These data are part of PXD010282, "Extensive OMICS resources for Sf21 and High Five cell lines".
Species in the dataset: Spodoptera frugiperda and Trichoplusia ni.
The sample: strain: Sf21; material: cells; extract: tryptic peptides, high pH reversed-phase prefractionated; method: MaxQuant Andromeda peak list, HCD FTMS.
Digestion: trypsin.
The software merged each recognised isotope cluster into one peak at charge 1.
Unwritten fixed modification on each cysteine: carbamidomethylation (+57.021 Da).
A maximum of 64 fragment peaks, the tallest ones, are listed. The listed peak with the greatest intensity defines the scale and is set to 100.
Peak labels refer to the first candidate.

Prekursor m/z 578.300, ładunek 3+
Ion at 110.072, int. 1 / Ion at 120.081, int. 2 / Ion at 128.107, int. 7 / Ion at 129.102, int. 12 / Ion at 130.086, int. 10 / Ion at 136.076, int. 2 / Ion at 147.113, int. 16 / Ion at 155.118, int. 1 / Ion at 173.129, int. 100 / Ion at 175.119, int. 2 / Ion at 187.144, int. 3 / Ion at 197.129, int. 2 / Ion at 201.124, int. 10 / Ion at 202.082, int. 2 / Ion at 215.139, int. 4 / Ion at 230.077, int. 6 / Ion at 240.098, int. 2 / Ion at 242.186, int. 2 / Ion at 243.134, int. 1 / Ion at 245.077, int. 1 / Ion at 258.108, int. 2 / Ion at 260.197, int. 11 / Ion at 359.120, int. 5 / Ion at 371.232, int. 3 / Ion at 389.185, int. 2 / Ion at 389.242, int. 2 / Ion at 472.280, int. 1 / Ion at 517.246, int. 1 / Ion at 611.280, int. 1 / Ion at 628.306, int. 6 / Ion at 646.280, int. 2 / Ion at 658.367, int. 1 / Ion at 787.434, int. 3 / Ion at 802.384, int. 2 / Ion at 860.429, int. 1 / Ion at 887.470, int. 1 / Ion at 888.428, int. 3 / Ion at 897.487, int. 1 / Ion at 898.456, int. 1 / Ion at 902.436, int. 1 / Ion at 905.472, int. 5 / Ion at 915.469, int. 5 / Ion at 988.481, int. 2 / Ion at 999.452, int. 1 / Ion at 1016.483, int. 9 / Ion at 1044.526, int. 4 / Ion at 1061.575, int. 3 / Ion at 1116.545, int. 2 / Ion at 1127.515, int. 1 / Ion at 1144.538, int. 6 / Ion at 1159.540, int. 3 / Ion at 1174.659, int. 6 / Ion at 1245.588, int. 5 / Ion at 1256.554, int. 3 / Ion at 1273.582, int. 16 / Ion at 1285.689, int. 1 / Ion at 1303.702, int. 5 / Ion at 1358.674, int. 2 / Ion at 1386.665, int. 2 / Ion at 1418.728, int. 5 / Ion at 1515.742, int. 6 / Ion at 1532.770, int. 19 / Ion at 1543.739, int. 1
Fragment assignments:
* 173.129 = a2
* 1532.770 = y12
* 147.113 = y1
* 129.102 = y1-H2O
* 260.197 = y2
* 130.086 = y1-NH3
* 201.124 = b2
* 1515.742 = y12-NH3
* 1174.659 = y9
* 230.077 = ND internal
* 1303.702 = y10
* 359.120 = NDE internal
* 905.472 = y7
* 1418.728 = y11
* 215.139 = EI-CO internal
* 1061.575 = y8
* 371.232 = y3-H2O
* 258.108 = QE internal
* 136.076 = immonium Y
* 389.242 = y3
* 240.098 = QE-H2O internal
* 202.082 = ND-CO internal
* 646.280 = PYQQE internal
* 242.186 = y2-H2O
* 389.185 = PYQ internal
* 1285.689 = y10-H2O
* 243.134 = EI internal
* 245.077 = DE internal
* 887.470 = y7-H2O
Candidate sequences:
1) SINDEIRPYQQEIK (very strong, 99%)
Formula: C75H121N21O26
Matched intensity: 71%
Organism: Spodoptera frugiperda
Measured neutral mass: 1731.878 Da